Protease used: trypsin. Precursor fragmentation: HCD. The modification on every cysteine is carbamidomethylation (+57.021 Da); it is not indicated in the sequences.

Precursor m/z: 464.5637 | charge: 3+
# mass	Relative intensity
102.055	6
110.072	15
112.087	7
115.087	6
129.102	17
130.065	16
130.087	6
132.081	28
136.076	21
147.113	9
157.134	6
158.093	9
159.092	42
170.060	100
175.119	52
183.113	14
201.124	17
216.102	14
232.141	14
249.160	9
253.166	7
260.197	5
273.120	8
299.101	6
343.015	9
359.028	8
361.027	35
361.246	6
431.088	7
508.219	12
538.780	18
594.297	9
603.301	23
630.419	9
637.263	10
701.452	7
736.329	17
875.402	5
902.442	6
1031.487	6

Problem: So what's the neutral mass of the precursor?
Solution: 1390.669 Da, where the mass equals 3 times (m/z − 1.00728).

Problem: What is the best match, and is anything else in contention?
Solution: WEALRVESMDR (confidence 99%)

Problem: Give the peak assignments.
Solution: y1 = 175.119, y4 = 508.219, y5 = 637.263, y6 = 736.329, y9 2+ = 538.780, y10 2+ = 603.301, y1-NH3 = 158.093, y2-NH3 = 273.120, y7-NH3 = 875.402, y10-H2O 2+ = 594.297, imm(E) = 102.055, imm(R-NH3) = 112.087, imm(W) = 159.092

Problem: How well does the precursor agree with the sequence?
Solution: The calculated value is m/z 464.5627, and the resulting error is +2.1 ppm.